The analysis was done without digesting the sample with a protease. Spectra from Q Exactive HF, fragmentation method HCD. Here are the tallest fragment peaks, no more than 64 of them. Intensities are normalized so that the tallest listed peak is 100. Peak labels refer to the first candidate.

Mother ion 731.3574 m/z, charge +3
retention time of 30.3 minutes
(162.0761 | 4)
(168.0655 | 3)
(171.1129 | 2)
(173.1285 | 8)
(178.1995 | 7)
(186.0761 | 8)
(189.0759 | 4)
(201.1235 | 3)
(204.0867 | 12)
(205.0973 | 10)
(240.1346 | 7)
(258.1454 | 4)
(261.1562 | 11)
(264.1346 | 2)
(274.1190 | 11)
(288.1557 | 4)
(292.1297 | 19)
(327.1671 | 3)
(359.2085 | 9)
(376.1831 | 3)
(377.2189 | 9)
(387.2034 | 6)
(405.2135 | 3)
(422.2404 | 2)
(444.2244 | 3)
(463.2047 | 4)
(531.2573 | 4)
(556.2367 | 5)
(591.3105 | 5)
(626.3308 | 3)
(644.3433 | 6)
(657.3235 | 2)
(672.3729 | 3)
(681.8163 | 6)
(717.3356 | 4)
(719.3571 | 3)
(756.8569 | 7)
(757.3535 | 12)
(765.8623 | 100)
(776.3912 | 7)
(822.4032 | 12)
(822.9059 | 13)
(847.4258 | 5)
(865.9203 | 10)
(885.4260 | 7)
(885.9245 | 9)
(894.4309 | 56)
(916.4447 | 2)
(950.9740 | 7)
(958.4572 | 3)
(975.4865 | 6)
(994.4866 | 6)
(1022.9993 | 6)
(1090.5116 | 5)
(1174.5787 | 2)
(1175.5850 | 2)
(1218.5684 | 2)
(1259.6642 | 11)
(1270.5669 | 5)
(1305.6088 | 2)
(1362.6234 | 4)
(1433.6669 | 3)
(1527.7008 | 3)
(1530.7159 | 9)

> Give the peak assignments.
171.1129 -> internal-IG, 173.1285 -> internal-SI-CO, 201.1235 -> internal-SI, 205.0973 -> b2, 240.1346 -> internal-GSI-H2O, 258.1454 -> internal-GSI, 261.1562 -> y2, 264.1346 -> a3, 274.1190 -> b3-H2O, 292.1297 -> b3, 376.1831 -> y3, 377.2189 -> a4, 387.2034 -> b4-H2O, 405.2135 -> b4, 444.2244 -> b5-H2O, 531.2573 -> b6-H2O, 556.2367 -> internal-PAGSQD, 591.3105 -> y5, 644.3433 -> b7-H2O, 681.8163 -> y13^2+, 717.3356 -> y14^2+, 756.8569 -> y15-H2O^2+, 757.3535 -> y15-NH3^2+, 765.8623 -> y15^2+, 776.3912 -> y7, 822.4032 -> y16^2+, 822.9059 -> y16^2+ isotope, 847.4258 -> y8, 865.9203 -> y17^2+, 885.4260 -> y18-H2O^2+, 885.9245 -> y18-NH3^2+, 894.4309 -> y18^2+, 950.9740 -> y19^2+, 958.4572 -> y9-NH3, 975.4865 -> y9, 994.4866 -> y20^2+, 1022.9993 -> y21^2+, 1090.5116 -> y10, 1218.5684 -> y11, 1305.6088 -> y12, 1362.6234 -> y13, 1433.6669 -> y14, 1530.7159 -> y15

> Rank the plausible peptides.
FGSIGSLPAGSQDQAGQSKDNK (0.99)

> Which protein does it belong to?
Uncharacterized protein (LOC112291947, A0A2K1JH32), residues 223 to 244.